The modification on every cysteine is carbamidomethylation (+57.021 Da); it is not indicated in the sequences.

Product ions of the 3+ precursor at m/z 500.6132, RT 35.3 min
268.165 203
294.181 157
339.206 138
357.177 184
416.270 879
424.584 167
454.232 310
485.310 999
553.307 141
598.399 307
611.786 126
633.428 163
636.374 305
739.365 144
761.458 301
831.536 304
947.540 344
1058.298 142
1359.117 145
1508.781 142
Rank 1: AAVDPVWYLPGIAK, highly likely, 90%
Elemental formula: C73H110N16O18 | Precursor error: -0.4 ppm | Share of listed intensity explained: 55% | Cleavages seen: 6 of 13 | Organism: Myxococcus xanthus
Annotation:
268.165 internal LPG
339.206 internal PGIA
357.177 b4
454.232 b5
485.310 y5
553.307 b6
598.399 y6
739.365 b7
761.458 y7
947.540 y8

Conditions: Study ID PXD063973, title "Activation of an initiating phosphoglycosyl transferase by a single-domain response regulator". Taxonomy: Myxococcus xanthus DK 1622. Sample details: strain: DK1622 background; material: cells. Digestion: trypsin. Setup: Orbitrap Exploris 480, HCD.